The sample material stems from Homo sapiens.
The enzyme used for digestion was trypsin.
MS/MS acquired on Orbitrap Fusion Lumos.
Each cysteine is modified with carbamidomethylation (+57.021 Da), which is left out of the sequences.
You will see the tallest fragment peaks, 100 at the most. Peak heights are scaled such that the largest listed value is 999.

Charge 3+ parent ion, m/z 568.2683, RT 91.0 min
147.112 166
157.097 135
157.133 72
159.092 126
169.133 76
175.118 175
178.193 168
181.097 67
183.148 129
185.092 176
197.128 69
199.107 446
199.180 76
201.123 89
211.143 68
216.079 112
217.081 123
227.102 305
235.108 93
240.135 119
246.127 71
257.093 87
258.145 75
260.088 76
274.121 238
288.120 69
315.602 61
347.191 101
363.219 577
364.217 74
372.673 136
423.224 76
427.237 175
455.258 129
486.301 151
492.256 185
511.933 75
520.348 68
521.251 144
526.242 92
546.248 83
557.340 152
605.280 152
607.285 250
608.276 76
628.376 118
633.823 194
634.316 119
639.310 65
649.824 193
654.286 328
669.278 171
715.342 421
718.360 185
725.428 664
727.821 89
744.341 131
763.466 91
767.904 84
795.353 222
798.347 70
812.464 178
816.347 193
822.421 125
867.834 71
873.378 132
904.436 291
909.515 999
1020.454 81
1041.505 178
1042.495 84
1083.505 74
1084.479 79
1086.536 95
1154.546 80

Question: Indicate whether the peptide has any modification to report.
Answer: No, nothing to report.

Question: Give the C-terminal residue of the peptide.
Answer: Lysine, K.

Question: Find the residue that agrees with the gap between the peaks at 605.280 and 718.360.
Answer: The match is leucine or isoleucine (L/I): gap 113.080, residue mass 113.084.

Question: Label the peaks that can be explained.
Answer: 147.112 [y1 +K], 347.191 [y3 +AE], 605.280 [y5 +EE], 718.360 [y6 +L], 904.436 [y7 +W], 1041.505 [y8 +H], 521.251 [y8 2+], 649.824 [y11 2+ +GSL], 715.342 [y12 2+ +M], 795.353 [y13 2+ +C], 274.121 [b2 +LC], 258.145 [y2-H2O], 246.127 [a2], 159.092 [Imm-W]

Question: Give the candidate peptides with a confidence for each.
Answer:
* LCMGSLHWLEEAEK (confidence 99%)